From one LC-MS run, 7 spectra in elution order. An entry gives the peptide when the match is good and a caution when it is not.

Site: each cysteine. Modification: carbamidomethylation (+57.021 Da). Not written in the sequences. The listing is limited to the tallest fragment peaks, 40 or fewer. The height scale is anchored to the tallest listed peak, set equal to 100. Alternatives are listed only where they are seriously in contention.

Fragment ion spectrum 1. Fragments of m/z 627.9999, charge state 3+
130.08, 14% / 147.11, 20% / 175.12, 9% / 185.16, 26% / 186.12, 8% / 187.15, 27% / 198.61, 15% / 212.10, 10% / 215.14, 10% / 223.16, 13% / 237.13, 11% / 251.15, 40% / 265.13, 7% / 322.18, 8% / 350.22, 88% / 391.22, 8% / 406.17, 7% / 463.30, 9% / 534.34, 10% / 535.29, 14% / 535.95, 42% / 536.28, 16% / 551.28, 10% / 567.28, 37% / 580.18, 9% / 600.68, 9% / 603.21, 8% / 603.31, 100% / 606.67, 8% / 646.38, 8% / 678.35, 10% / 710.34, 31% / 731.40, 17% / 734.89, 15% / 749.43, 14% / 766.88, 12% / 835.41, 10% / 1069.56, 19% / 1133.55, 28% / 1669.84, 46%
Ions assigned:
mz,ion
147.11,y1+ +K
603.31,y7+
731.40,y8+ +K
1133.55,y12+
567.28,y12++
710.34,y15++ +ATN
766.88,y16++ +L
1669.84,y17+ +H
835.41,y17++
350.22,b3+ +IVH
463.30,b4+ +L
534.34,b5+ +A
749.43,b7+ +TN
130.08,y1-NH3+
1069.56,y12-CH4SO+
678.35,y15-CH4SO++
734.89,y16-CH4SO++
185.16,a2+
212.10,int(NP)
223.16,int(HL-CO)
237.13,int(VH)
251.15,int(HL)
Best candidate: IVHLATNPGTM[Oxidation]KPAGGSSK, medium, 75% or IVHLATNP[Oxidation]GTMKPAGGSSK, very low, 10%
Organism: Sordaria macrospora

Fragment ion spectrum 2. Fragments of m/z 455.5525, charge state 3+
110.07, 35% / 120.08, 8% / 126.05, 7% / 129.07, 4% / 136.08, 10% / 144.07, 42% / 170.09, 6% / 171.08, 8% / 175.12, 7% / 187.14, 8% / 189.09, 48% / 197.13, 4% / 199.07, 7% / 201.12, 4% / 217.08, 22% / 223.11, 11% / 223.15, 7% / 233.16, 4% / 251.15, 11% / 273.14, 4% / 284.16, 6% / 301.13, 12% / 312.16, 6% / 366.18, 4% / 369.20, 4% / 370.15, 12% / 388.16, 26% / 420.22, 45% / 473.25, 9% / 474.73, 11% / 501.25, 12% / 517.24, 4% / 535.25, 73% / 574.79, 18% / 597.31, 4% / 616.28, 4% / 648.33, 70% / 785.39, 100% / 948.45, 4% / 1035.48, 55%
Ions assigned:
mz,ion
175.12,y1+ +R
420.22,y4+ +SAS
535.25,y5+ +N[Deamidated]
648.33,y6+ +L
785.39,y7+ +H
948.45,y8+ +Y
474.73,y8++
1035.48,y9+ +S
574.79,y10++ +I
217.08,b2+ +DT
517.24,y5-H2O+
199.07,b2-H2O+
312.16,b3-H2O+
189.09,a2+
201.12,int(IS)
223.15,int(HL-CO)
251.15,int(HL)
273.14,int(YH-CO)
301.13,int(YH)
366.18,int(HLN[Deamidated])
370.15,int(SYH-H2O)
388.16,int(SYH)
501.25,int(ISYH)
110.07,H immonium
136.08,Y immonium
Best candidate: DTISYHLN[Deamidated]SASR, high, 99%
Matched intensity: 82%
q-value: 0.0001
Organism: Sordaria macrospora

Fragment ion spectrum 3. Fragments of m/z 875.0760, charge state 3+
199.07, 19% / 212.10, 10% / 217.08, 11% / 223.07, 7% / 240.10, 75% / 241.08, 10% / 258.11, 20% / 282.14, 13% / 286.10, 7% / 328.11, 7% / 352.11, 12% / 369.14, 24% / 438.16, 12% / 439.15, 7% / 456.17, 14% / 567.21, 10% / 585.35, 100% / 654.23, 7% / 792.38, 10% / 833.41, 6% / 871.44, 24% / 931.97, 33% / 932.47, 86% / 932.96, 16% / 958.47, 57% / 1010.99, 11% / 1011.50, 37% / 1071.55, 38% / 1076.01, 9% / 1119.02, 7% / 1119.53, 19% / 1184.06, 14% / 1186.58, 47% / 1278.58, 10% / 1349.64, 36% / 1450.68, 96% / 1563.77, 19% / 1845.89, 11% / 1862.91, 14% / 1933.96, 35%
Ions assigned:
mz,ion
585.35,y5+
871.44,y8+ +GND
958.47,y9+ +S
1071.55,y10+ +I
1186.58,y11+ +D
1349.64,y12+ +Y
1450.68,y13+ +T
1563.77,y14+ +I
1862.91,y17+ +PTT
931.97,y17++
1933.96,y18+ +A
1010.99,y19++ +S
1119.02,y21++ +SE
258.11,b2+ +EQ
1845.89,y17-NH3+
240.10,b2-H2O+
241.08,b2-NH3+
369.14,b3-H2O+
456.17,b4-H2O+
199.07,int(ES-H2O)
212.10,int(PN)
217.08,int(ES)
Best candidate: EQESESAPTTITYDISGNDPNAKR, high, 99%
Matched intensity: 71%
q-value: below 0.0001
Organism: Sordaria macrospora
Specificity: one end was not made by the enzyme

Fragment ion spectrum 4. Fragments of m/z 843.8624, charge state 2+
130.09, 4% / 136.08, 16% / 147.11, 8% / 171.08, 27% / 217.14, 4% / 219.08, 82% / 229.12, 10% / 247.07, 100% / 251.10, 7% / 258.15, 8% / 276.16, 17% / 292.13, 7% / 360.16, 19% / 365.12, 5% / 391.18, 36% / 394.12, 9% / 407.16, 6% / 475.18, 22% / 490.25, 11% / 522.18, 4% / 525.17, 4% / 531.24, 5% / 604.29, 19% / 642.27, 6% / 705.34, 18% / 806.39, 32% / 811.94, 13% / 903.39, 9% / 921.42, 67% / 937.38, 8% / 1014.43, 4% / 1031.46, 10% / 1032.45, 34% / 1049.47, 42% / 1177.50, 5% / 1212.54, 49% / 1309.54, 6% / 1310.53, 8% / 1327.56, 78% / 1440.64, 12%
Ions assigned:
mz,ion
147.11,y1+ +K
276.16,y2+ +E
391.18,y3+ +D
490.25,y4+ +V
604.29,y5+ +N
705.34,y6+ +T
806.39,y7+ +T
921.42,y8+ +D
1049.47,y9+ +Q
1212.54,y10+ +Y
1327.56,y11+ +D
1440.64,y12+ +I
247.07,b2+ +DM
360.16,b3+ +I
475.18,b4+ +D
130.09,y1-NH3+
258.15,y2-H2O+
1031.46,y9-H2O+
1032.45,y9-NH3+
1310.53,y11-NH3+
219.08,a2+
229.12,int(ID)
292.13,int(YQ)
407.16,int(DYQ)
522.18,int(DYQD)
136.08,Y immonium
Best candidate: DMIDYQDTTNVDEK, high, 99%
Matched intensity: 87%
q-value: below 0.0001
Organism: Sordaria macrospora
Specificity: one end was not made by the enzyme

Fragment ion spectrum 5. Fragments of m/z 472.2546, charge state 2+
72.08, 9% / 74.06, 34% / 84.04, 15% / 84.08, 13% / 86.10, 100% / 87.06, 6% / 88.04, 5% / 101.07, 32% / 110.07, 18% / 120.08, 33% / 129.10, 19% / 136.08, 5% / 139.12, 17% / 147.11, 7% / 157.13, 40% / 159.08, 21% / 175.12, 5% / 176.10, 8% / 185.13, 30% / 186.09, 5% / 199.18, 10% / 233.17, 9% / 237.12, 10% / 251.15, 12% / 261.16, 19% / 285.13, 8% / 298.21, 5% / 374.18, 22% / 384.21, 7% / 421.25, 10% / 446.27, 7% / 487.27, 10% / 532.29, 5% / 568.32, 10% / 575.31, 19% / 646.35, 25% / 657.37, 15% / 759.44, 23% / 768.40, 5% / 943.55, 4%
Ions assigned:
mz,ion
237.12,y2+ +FA
374.18,y3+ +H
487.27,y4+ +L
657.37,y6+ +GL
159.08,b2+ +TG
768.40,y7-NH3+
74.06,a1+
186.09,int(GQ)
251.15,int(LH)
285.13,int(HF)
421.25,int(GLLH)
84.04,Q-NH3 immonium
86.10,L/I immonium
101.07,Q immonium
110.07,H immonium
120.08,F immonium
Best candidate: TGQGLLHFA, high, 99%
Matched intensity: 53%
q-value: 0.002
Organism: Sordaria macrospora
Specificity: one end was not made by the enzyme

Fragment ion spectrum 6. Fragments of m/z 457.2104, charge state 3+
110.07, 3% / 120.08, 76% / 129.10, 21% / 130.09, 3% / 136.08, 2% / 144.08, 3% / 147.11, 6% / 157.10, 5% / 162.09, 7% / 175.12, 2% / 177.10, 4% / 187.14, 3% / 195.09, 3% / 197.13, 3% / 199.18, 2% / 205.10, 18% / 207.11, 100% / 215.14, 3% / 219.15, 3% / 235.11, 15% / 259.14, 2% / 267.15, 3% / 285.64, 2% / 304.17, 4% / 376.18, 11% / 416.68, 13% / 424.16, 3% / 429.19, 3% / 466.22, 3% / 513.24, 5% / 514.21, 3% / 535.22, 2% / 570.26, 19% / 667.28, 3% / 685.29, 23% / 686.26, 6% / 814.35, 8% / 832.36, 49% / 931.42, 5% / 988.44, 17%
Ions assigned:
mz,ion
147.11,y1+ +K
376.18,y4+ +GGD
513.24,y5+ +H
570.26,y6+ +G
285.64,y6++
685.29,y7+ +D
832.36,y8+ +F
416.68,y8++
931.42,y9+ +V
466.22,y9++
988.44,y10+ +G
235.11,b2+ +SF
129.10,y1-H2O+
130.09,y1-NH3+
667.28,y7-H2O+
814.35,y8-H2O+
207.11,a2+
157.10,int(GV)
177.10,int(FG-CO)
195.09,int(GH)
205.10,int(FG)
304.17,int(FGV)
110.07,H immonium
120.08,F immonium
Best candidate: SFFGVFDGHGGDK, high, 99%
Matched intensity: 89%
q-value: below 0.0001
Organism: Sordaria macrospora
Specificity: one end was not made by the enzyme

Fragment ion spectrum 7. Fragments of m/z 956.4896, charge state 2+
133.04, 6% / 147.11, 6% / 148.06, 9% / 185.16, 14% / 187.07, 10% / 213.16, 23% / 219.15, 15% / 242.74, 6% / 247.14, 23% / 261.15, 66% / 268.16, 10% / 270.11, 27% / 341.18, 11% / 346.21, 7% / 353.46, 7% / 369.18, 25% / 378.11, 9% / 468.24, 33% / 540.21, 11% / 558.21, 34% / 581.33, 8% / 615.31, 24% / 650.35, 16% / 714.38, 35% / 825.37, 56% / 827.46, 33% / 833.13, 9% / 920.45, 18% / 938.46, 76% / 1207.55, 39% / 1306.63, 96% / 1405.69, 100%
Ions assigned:
mz,ion
148.06,y1+ +E
261.15,y2+ +I
187.07,b2+ +GE
558.21,b6+
825.37,b9+ +PGI
938.46,b10+ +L
1207.55,b13+ +PGD
1306.63,b14+ +V
1405.69,b15+ +V
540.21,b6-H2O+
920.45,b10-H2O+
185.16,int(VI-CO)
213.16,int(VI)
219.15,int(VF-CO)
247.14,int(VF)
268.16,int(PGI)
270.11,int(PGD)
346.21,int(VVF)
369.18,int(PGDV)
468.24,int(PGDVV)
615.31,int(PGDVVF)
Best candidate: GEGDQAPGILPGDVVFVIE, high, 99%
Matched intensity: 83%
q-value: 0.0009
Organism: Sordaria macrospora
Specificity: one end was not made by the enzyme

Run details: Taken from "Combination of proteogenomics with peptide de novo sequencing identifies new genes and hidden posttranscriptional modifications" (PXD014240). The material is from Sordaria macrospora. Sample conditions: strain: R19027 (wild type); genotype: wild type; genome: PRJNA391581; material: mycelium; time: 7 days; medium: BMM liquid medium; method: trypsin digestion, pH 8. The sample was digested using trypsin.